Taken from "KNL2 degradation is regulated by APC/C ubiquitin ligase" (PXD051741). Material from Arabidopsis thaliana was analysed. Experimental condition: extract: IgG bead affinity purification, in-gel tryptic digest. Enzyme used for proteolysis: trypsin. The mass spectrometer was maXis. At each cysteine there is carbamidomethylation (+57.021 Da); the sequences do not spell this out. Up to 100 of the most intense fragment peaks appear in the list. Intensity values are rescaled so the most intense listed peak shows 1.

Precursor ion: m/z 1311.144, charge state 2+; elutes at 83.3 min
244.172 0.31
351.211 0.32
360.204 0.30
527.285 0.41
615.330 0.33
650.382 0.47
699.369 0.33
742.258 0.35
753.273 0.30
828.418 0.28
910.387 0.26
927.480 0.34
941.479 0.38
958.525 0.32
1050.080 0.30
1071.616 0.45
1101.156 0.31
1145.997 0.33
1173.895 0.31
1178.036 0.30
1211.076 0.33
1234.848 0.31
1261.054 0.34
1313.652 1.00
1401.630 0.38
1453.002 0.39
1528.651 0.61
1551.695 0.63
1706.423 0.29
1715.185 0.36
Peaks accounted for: y5 at 527.285, y7 +TA at 699.369, y8 +E at 828.418, y9 +V at 927.480, b8 at 958.525, b9 +L at 1071.616
Rank 1: LLNEFIDLLSEYEDVETADPAPK
Probability: 90%
Other possibilities: none found
Formula: C118H181N25O42 | Monoisotopic mass: 2620.2796 Da | Bond coverage: 6 of 22 | Measured neutral mass: 2620.273 Da